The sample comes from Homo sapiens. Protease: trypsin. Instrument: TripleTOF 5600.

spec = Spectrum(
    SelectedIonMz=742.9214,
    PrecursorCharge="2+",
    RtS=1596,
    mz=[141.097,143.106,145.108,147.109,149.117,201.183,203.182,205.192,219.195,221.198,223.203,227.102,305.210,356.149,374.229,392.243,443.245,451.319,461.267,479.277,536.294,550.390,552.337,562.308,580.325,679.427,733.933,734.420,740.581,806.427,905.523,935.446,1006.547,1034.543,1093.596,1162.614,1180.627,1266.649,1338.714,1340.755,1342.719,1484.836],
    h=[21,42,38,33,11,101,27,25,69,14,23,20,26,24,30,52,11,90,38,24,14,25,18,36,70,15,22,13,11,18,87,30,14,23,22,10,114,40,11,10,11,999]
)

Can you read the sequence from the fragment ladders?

Precursor m/z 742.9214 at 2+ works out to 1483.828 Da neutral mass.

y series from the C-terminal end, starting value H2O + H+ (19.018):
y1 451.319: +432.301 = K(+304.21)
y2 550.390: +99.071 = V
y3 679.427: +129.037 = E
y5 905.523: +226.096 = a mass that would fit E + P
y7 1093.596: +188.073 = a mass that would fit G + M, or S + T
Step from the last y ion to MH+: 391.24 = S with the terminal +304.21

b series, read from the N-terminus, starting from a proton (1.007):
b1 392.243: +391.236 = S with the terminal +304.21
b2 479.277: +87.034 = S
b3 580.325: +101.048 = T
b5 806.427: +226.102 = a mass that would fit E + P
b7 1034.543: +228.116 = a mass that would fit D + L/I, or E + V
From the last b ion to the whole peptide (MH+, less water): 432.28 = K(+304.21)

The steps fix (itraq8)-SST(226.102 Da)EVK(itraq8), where a mass stands for residues that they leave open.

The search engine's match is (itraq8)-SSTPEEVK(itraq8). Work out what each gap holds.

The gap of 226.102 is PE, calculated 226.095.
Its calculated mass is 1483.834 Da, and the precursor gives 1483.828.

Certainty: 99%
Labelled peaks:
392.24,b1
451.32,y1
461.27,b2-H2O
479.28,b2
550.39,y2
552.34,a3
562.31,b3-H2O
580.33,b3
679.43,y3
733.93,p-H2O++
734.42,p-NH3++
806.43,b5
905.52,y5
935.45,b6
1034.54,b7
1093.60,y7
1484.84,p